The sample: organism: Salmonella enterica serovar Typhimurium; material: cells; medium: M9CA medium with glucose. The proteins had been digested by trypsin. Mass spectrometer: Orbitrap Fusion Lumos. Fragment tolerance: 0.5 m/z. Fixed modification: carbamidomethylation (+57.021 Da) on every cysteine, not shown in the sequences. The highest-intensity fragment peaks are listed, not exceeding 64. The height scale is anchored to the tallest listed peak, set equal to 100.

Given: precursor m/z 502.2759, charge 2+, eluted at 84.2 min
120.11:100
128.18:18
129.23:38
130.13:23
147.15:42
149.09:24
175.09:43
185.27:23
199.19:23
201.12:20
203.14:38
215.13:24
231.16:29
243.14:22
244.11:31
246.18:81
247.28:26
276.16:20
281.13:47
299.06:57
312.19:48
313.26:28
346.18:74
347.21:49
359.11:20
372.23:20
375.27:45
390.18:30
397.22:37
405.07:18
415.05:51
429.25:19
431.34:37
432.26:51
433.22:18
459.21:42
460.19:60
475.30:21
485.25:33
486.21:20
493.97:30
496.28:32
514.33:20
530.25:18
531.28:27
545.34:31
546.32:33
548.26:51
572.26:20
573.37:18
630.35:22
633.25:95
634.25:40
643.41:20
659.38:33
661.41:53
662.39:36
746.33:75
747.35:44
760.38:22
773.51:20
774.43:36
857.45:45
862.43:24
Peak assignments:
mz,ion
147.15,y1 +K
246.18,y2 +V
432.26,y4 +AD
545.34,y5 +L
773.51,y7 +DL
231.16,b2 +[+26.0157]-FG
346.18,b3 +D
459.21,b4 +L
572.26,b5 +L
643.41,b6 +A
857.45,b8 +DV
203.14,a2
120.11,imm F
433.22,y4 iso1
Matches: {"[+26.0157]-FGDLLADVK": "fairly high"}
Modified residues: an acetaldehyde adduct on the N-terminus; Monoisotopic mass: 1002.5386 Da; Precursor error: -1.3 ppm; Bonds covered: 7 of 8; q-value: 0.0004; Neutral mass: 1002.537 Da